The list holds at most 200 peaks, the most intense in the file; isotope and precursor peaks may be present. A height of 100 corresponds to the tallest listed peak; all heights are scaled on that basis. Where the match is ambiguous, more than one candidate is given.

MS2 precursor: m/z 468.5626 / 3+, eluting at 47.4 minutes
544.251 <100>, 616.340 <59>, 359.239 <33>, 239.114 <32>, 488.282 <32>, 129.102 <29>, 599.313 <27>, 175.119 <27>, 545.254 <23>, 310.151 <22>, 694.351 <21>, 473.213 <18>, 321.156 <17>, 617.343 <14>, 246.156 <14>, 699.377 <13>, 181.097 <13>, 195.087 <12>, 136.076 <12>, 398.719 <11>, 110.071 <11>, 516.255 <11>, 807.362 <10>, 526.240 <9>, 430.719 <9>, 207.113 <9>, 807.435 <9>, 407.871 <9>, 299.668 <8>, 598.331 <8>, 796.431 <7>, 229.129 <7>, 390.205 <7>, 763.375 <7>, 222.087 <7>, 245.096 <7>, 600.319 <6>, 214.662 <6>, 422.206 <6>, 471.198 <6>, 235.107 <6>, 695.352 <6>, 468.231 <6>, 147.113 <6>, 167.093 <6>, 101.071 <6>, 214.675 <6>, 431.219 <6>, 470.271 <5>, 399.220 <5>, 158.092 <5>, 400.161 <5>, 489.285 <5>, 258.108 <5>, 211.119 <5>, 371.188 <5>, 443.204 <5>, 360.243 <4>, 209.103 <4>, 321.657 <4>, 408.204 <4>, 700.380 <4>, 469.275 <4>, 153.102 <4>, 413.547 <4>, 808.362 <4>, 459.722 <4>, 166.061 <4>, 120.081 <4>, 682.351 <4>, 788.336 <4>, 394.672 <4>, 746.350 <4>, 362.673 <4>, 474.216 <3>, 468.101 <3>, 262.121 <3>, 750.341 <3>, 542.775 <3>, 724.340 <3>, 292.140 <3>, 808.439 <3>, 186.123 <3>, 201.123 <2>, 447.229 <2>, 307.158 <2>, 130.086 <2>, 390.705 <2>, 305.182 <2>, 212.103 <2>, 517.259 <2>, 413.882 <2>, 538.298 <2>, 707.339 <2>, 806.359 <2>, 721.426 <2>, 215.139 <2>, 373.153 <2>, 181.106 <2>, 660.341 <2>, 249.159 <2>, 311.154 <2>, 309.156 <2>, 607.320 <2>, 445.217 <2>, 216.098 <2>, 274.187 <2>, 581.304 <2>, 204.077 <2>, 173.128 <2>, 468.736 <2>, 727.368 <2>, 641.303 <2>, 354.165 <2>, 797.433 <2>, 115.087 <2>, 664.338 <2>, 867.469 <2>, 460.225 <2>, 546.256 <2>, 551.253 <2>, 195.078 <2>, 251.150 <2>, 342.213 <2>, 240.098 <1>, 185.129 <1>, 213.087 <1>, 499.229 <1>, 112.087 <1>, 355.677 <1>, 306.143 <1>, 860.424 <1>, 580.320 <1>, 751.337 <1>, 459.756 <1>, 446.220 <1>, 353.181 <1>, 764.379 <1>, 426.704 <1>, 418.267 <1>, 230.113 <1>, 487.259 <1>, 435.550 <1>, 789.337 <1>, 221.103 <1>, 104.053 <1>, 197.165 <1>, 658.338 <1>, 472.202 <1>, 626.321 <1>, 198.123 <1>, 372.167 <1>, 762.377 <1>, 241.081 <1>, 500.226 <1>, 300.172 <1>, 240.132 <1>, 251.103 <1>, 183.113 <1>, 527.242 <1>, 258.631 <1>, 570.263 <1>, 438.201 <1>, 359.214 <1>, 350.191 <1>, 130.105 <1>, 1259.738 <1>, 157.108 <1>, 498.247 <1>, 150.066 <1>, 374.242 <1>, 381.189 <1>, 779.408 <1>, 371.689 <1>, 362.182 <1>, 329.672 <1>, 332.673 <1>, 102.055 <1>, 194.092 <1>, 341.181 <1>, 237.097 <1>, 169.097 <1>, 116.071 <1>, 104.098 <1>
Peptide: THAYAPM(ox)QEIAR
Match confidence: secure, 99%
Mods: oxidation on M7
Formula: C60H94N18O19S
Precursor error: -0.3 ppm
Backbone bonds with an ion: 10 of 11
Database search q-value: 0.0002
Order taken from the database: T1-H2
Annotation: 101.071 is imm(Q); 102.055 is imm(E); 104.053 is imm(M); 110.071 is imm(H); 112.087 is imm(R-NH3); 136.076 is imm(Y); 157.108 is y1-H2O; 158.092 is y1-NH3; 169.097 is AP internal; 175.119 is y1; 181.106 is HA-CO internal; 185.129 is IA internal; 207.113 is AY-CO internal; 209.103 is HA internal; 211.119 is a2; 221.103 is b2-H2O; 229.129 is y2-NH3; 230.113 is QE-CO internal; 235.107 is AY internal; 239.114 is b2; 240.098 is QE-H2O internal; 245.096 is PM(ox) internal; 246.156 is y2; 258.108 is QE internal; 292.140 is b3-H2O; 299.668 is y5-H2O^2; 300.172 is y5-H2O^2 iso1; 306.143 is AYA internal; 310.151 is b3; 311.154 is b3 iso1; 321.156 is b6^2; 321.657 is b6^2 iso1; 342.213 is y3-NH3; 359.239 is y3; 360.243 is y3 iso1; 372.167 is HAY internal; 373.153 is PM(ox)Q internal; 394.672 is b7^2; 398.719 is y7-CH4SO^2; 399.220 is y7-CH4SO^2 iso1; 422.206 is y7-NH3^2; 430.719 is y7^2; 431.219 is y7^2 iso1; 443.204 is HAYA internal; 445.217 is a4; 447.229 is parent-CH4SO^3; 470.271 is y4-H2O; 473.213 is b4; 474.216 is b4 iso1; 488.282 is y4; 489.285 is y4 iso1; 516.255 is a5; 517.259 is a5 iso1; 526.240 is b5-H2O; 527.242 is b5-H2O iso1; 544.251 is b5; 545.254 is b5 iso1; 546.256 is b5 iso2; 598.331 is y5-H2O; 599.313 is y5-NH3; 600.319 is y5-NH3 iso1; 616.340 is y5; 617.343 is y5 iso1; 641.303 is b6; 699.377 is y6-CH4SO; 700.380 is y6-CH4SO iso1; 724.340 is b7-CH4SO; 746.350 is y6-NH3; 763.375 is y6; 764.379 is y6 iso1; 788.336 is b7; 789.337 is b7 iso1; 796.431 is y7-CH4SO; 797.433 is y7-CH4SO iso1; 860.424 is y7; 867.469 is y8-CH4SO

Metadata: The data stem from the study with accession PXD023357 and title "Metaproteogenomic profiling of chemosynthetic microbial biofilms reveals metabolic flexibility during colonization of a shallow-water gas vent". Protease: trypsin.